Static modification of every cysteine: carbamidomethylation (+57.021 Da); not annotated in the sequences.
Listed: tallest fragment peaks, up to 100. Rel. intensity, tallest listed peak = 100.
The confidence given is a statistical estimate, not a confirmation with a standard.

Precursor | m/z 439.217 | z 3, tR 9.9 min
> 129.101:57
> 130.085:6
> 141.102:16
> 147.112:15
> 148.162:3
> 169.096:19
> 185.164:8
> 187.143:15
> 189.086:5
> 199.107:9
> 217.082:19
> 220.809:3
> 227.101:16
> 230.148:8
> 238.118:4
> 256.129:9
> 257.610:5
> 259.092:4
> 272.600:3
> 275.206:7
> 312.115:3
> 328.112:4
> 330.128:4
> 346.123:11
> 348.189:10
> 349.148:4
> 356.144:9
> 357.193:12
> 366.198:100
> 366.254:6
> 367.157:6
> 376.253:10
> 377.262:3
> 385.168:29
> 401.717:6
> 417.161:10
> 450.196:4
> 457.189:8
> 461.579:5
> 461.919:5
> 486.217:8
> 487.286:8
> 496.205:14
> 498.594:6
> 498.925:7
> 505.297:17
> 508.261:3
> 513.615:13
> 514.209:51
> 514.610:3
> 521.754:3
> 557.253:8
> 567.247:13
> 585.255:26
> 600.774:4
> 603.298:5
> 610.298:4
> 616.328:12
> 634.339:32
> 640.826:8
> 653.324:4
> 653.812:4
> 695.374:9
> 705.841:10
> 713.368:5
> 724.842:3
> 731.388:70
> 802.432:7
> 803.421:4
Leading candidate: PASEEAPEETKK
Confidence: 99%
Mods: none
Calculated monoisotopic mass: 1314.6303 Da
Intensity explained: 81%
Precursor neutral mass: 1314.629 Da
Stretches of unproven order: P1-A2
Annotated peaks: y1 +K 147.11 | y2 +K 275.21 | y3 +T 376.25 | y4 +E 505.30 | y5 +E 634.34 | y6 +P 731.39 | y6²⁺ 366.20 | y7 +A 802.43 | y7²⁺ 401.72 | b2 +PA 169.10 | b3 +S 256.13 | b4 +E 385.17 | b5 +E 514.21 | b6 +A 585.26 | y1-H2O 129.10 | y1-NH3 130.09 | y4-H2O 487.29 | y5-H2O 616.33 | y6-H2O 713.37 | y6-H2O²⁺ 357.19 | y9-H2O²⁺ 521.75 | b3-H2O 238.12 | b4-H2O 367.16 | b5-H2O 496.21 | b6-H2O 567.25 | a2 141.10 | a5 486.22 | a6 557.25 | int. SE-CO 189.09 | int. PE-CO 199.11 | int. SE 217.08 | int. PE 227.10 | int. TK 230.15 | int. EE 259.09 | int. EEA-H2O 312.12 | int. SEE-H2O 328.11 | int. EEA 330.13 | int. SEE 346.12 | int. PEE 356.14 | int. ASEE 417.16 | int. PEET 457.19

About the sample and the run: Taxonomy: Caenorhabditis elegans. Sample details: material: embryos; treatment: heat stress (26 °C); extract: GFP-Trap immunoprecipitation. Digestion: trypsin. Fragmentation was carried out by HCD, with Orbitrap Exploris 480 as the instrument.